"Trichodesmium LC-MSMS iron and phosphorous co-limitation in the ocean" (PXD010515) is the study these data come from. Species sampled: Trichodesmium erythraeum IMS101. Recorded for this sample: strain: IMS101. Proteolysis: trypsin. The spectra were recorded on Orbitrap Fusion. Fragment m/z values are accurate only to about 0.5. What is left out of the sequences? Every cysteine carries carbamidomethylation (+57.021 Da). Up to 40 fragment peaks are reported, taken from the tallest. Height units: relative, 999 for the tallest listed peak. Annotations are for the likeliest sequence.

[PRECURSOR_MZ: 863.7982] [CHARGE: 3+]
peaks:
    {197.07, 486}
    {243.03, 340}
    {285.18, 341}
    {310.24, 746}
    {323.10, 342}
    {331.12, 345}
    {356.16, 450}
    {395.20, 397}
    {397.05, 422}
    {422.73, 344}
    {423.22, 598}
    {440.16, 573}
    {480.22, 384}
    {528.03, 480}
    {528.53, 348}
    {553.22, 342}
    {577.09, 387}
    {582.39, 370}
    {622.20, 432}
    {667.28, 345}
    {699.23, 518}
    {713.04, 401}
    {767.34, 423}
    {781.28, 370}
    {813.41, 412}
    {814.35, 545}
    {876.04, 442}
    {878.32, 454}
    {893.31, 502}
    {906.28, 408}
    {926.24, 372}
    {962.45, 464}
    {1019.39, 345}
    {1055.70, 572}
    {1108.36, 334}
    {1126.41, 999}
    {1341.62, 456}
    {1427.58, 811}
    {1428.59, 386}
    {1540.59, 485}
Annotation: nothing assigned
Best match: no confident match
Neutral mass: 2588.373 Da